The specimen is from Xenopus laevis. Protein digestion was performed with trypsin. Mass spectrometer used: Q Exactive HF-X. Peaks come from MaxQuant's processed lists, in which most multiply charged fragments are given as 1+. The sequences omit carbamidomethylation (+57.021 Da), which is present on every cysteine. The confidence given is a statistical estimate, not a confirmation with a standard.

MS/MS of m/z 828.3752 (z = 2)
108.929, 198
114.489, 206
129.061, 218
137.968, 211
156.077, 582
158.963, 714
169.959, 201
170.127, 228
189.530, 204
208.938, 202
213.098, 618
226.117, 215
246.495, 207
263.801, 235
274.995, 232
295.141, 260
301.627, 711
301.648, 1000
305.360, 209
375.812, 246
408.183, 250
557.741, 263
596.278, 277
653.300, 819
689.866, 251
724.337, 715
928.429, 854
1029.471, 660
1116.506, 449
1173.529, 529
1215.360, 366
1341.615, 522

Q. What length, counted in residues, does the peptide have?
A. The peptide has 20 residues.

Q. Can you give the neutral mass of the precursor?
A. 1654.736 Da, which is the difference m/z − 1.00728 multiplied by 2.

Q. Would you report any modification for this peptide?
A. Negative.

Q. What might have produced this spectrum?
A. GEAGPAGSTGFAGPSGAAGH
Reliability: confident

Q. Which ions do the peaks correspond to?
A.
y1: 156.077
y2: 213.098
y7: 596.278
y8: 653.300
y9: 724.337
y11: 928.429
y12: 1029.471
y13: 1116.506
y14: 1173.529
y16: 1341.615
AGP internal: 226.117

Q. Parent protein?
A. Fibrillar collagen NC1 domain-containing protein (XELAEV_18032976mg, A0A974HDI8), residues 723 to 742; it is shared, with other genes numbering 1.

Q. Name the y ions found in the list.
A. y1, y2, y7, y8, y9, y11, y12, y13, y14 and y16.